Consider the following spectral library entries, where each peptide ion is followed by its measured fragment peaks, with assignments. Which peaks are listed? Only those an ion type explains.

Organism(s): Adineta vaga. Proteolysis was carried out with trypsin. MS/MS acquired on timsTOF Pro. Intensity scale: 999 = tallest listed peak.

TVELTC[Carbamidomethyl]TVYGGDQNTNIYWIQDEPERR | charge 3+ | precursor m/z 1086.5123
(312.15,142) = b3-H2O
(330.17,256) = b3
(443.25,278) = b4
(465.23,370) = y7(2+)
(521.77,299) = y8(2+)
(526.29,223) = b5-H2O
(544.30,376) = b5
(614.81,600) = y9(2+)
(676.33,101) = a6
(686.32,278) = b6-H2O
(696.34,376) = y10(2+)
(696.84,473) = y10(2+) isotope
(704.33,305) = b6
(752.87,133) = y11(2+)
(787.37,151) = b7-H2O
(805.37,196) = b7
(886.43,347) = b8-H2O
(904.44,428) = b8
(1019.80,252) = y25(3+)
(1067.51,740) = b9
(1080.51,280) = precursor-H2O(3+)
(1096.01,999) = y18(2+)
(1124.55,90) = b10
(1177.54,980) = y19(2+)
(1227.09,91) = y20(2+)
(1269.08,95) = y21-NH3(2+)
(1277.60,101) = y21(2+)
(1357.61,311) = y22(2+)
(1408.14,452) = y23(2+)
Estimated probability: 0.99

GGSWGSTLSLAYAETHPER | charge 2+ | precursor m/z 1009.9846
(401.22,833) = y3
(427.18,136) = b5-H2O
(615.26,188) = b7-H2O
(639.32,306) = y5
(728.34,357) = b8-H2O
(768.37,378) = y6
(816.42,151) = y15(2+)
(839.40,523) = y7
(909.45,173) = y16(2+)
(1000.97,515) = precursor-H2O(2+)
(1002.47,999) = y8
(1073.50,667) = y9
(1186.59,417) = y10
(1273.62,549) = y11
Estimated probability: 0.99

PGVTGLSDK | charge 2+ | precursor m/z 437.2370
(254.15,94) = b3
(258.14,31) = internal GVT
(262.14,30) = y2
(272.16,18) = internal TGL
(349.17,273) = y3
(373.17,41) = internal GLSD
(384.22,42) = a5
(394.21,36) = b5-H2O
(412.22,71) = b5
(444.24,25) = y4-H2O
(462.26,101) = y4
(497.31,67) = a6
(507.30,41) = b6-H2O
(519.28,293) = y5
(525.31,21) = b6
(602.32,83) = y6-H2O
(620.33,687) = y6
(701.38,72) = y7-H2O
(709.35,24) = b8-H2O
(719.39,180) = y7
(727.36,93) = b8
(758.40,128) = y8-H2O
(776.41,999) = y8
Estimated probability: 0.99